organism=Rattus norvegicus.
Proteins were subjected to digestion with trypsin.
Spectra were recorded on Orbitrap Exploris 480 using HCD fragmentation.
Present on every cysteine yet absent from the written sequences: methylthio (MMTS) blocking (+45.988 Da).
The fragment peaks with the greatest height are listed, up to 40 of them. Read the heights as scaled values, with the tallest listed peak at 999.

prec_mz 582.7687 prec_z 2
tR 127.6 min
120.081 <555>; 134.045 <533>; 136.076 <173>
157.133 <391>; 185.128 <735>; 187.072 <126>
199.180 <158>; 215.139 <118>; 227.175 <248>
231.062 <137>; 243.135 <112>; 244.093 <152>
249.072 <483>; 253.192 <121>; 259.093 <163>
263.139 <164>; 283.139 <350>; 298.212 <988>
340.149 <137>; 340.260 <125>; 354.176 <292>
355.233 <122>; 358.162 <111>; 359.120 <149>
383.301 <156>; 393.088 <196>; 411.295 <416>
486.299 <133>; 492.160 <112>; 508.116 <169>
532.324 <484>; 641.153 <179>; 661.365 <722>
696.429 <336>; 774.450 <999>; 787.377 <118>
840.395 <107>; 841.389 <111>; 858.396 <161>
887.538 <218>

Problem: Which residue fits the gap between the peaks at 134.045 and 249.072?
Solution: The spacing of 115.027 matches aspartate (D), whose residue mass is 115.027.

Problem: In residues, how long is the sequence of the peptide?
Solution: Residues: 11.

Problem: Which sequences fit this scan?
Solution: ALLLLCGGEDD [99%]

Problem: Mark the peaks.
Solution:
298.21 b3
185.13 b2
134.05 y1
249.07 y2
411.30 b4
157.13 a2
393.09 internal CGGE
641.15 y6
383.30 a4
244.09 internal GGE
359.12 internal GGED
231.06 y2-H2O
340.26 internal LLL
492.16 y5